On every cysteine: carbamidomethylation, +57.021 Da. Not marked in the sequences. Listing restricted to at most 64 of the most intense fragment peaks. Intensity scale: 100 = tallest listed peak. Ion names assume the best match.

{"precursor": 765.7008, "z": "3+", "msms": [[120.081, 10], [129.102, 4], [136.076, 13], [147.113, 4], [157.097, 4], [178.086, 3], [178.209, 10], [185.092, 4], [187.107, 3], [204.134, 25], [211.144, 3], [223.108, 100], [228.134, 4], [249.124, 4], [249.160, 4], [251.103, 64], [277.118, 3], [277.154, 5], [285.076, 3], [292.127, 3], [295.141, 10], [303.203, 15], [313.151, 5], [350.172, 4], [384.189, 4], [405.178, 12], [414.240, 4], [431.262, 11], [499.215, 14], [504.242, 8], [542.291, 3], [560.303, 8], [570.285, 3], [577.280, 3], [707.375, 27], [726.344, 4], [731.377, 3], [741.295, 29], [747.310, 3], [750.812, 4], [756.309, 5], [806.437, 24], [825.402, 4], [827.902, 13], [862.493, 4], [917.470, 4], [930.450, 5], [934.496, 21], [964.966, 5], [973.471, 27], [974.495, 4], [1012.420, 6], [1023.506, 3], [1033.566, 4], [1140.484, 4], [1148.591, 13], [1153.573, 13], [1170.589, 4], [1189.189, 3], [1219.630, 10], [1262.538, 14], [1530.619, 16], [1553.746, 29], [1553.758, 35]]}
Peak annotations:
- 147.11: y1 +K
- 204.13: y2 +G
- 303.20: y3 +V
- 431.26: y4 +Q
- 560.30: y5 +E
- 707.38: y6 +F
- 806.44: y7 +V
- 934.50: y8 +Q
- 1033.57: y9 +V
- 1170.59: y10 +D[Cation:Na]
- 1553.76: y14
- 827.90: y15^2 +T
- 973.47: y18^2 +SGF
- 251.10: b2 +SY
- 350.17: b3 +V
- 1262.54: b12
- 129.10: y1-18
- 187.11: y2-17
- 414.24: y4-17
- 542.29: y5-18
- 917.47: y8-17
- 577.28: y10-17^2
- 964.97: y18-17^2
- 223.11: a2
- 157.10: VG internal
- 185.09: PS internal
- 228.13: VQ internal
- 249.12: FT internal
- 277.12: FE internal
- 292.13: SGF internal
- 295.14: PSQ-18 internal
- 313.15: PSQ internal
- 384.19: PSQA internal
- 405.18: FEQ internal
- 504.24: QVFE internal
- 120.08: imm F
- 136.08: imm Y
Putative peptide: SYVSGFTPSQADVQVFEQVGK, carrying a sodium ion in place of a proton (+21.982 Da) at an undetermined site
Match confidence: 0.90
Precursor neutral mass: 2294.081 Da

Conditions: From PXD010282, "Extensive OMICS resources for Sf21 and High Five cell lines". Organisms in this study: Spodoptera frugiperda and Trichoplusia ni. Experimental condition: strain: High Five; material: cells; extract: tryptic peptides, high pH reversed-phase prefractionated; method: MaxQuant Andromeda peak list, HCD FTMS. Enzyme used for proteolysis: trypsin. Fragments with a clear isotope pattern were recalculated as singly charged ions.